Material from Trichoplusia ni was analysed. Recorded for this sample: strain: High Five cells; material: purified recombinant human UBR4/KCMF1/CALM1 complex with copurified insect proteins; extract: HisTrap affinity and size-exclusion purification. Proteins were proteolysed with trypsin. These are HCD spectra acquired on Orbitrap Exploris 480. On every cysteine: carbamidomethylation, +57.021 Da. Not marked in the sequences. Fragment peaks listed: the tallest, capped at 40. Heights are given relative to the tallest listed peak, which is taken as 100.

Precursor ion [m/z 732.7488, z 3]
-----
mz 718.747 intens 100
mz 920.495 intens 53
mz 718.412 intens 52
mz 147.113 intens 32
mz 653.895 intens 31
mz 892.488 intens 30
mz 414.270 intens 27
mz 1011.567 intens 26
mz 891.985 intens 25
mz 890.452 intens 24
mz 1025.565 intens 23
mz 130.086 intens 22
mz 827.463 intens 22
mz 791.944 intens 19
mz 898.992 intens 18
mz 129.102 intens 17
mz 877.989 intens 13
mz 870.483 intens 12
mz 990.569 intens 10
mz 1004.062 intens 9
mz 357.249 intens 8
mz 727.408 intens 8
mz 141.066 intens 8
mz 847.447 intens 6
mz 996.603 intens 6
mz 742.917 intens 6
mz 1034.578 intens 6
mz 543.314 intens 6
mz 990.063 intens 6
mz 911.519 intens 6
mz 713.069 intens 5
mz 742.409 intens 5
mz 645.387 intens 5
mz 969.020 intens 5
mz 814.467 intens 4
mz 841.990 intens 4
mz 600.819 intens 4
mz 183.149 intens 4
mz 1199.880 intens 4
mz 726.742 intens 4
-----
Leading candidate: [+43.0058]-PFARFVEPGRVALVAEGPLK
Match probability: 45%
Not ruled out: none close
Ions assigned: y1-H2O 129.102, y1-NH3 130.086, b1 141.066, y1 147.113, y3 357.249, y4 414.270, y5 543.314, b10^2+ 600.819, y13-NH3^2+ 645.387, y13^2+ 653.895, y14^2+ 718.412, p-H2O^3+ 726.742, b13^2+ 742.409, b13^2+ M+1 742.917, b14^2+ 791.944, b15^2+ 827.463, b7 890.452, b16^2+ 891.985, b16^2+ M+1 892.488, b17^2+ 920.495, b18^2+ 969.020, y10 996.603, b19^2+ 1025.565